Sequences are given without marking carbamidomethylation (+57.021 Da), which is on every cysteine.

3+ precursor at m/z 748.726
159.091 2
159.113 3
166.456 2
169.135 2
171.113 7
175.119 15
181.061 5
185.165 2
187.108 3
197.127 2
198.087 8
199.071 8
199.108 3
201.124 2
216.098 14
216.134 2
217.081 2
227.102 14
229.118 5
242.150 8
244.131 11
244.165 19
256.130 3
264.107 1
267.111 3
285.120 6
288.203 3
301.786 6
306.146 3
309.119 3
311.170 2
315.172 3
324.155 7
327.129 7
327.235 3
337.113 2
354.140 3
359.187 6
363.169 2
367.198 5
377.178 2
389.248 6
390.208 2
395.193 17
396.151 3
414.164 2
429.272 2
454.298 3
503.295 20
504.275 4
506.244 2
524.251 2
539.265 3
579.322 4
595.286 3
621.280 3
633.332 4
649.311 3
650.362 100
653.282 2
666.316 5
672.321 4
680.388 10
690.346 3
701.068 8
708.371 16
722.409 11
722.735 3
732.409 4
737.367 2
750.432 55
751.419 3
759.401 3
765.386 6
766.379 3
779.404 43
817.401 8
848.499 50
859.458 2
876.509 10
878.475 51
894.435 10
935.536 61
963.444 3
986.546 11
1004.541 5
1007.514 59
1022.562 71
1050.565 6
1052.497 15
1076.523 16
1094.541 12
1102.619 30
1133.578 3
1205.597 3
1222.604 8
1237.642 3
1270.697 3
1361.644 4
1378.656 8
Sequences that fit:
  LGALSHEAVESQSSVVFNTLR (prob. 99%)
Elemental formula: C97H158N28O33
Intensity explained: 60%
Bonds covered: 16 of 20
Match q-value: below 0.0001
Protein match: 5-formyltetrahydrofolate cyclo-ligase (SMACR_00995, A0A8S8ZP10)
Organism: Sordaria macrospora
Order not fixed by the main ion series: L1-G2, L4-H6
Interpreted peaks: int. SV-CO (159.113); b2 (171.113); y1 (175.119); int. SV (187.108); int. SQ-H2O (198.087); int. ES-H2O (199.071); int. LS (201.124); int. SQ (216.098); int. ES (217.081); int. VE (229.118); b3 (242.150); int. HE (267.111); y2 (288.203); int. SHE (354.140); int. FNT (363.169); y3 (389.248); b8++ (390.208); y4 (503.295); b6 (579.322); y5-NH3 (633.332); y5 (650.362); b7 (708.371); y6-NH3 (732.409); b8 (779.404); y7 (848.499); b9 (878.475); y8 (935.536); y9-H2O (1004.541); b10 (1007.514); y9 (1022.562); b11 (1094.541); b12 (1222.604); y11 (1237.642); b14-H2O (1378.656)

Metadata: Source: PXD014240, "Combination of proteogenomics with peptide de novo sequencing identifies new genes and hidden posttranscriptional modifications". The sample material stems from Sordaria macrospora. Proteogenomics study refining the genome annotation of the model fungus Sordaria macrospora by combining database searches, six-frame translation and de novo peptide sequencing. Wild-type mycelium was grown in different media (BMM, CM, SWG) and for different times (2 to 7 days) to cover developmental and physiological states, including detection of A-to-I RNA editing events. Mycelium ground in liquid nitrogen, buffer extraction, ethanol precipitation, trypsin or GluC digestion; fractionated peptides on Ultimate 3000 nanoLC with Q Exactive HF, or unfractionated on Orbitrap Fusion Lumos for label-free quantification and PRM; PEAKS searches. Conditions of this sample: strain: R19027 (wild type); genotype: wild type; genome: PRJNA391581; material: mycelium; time: 7 days; medium: BMM liquid medium; method: trypsin digestion, pH 8. Digestion enzyme: trypsin.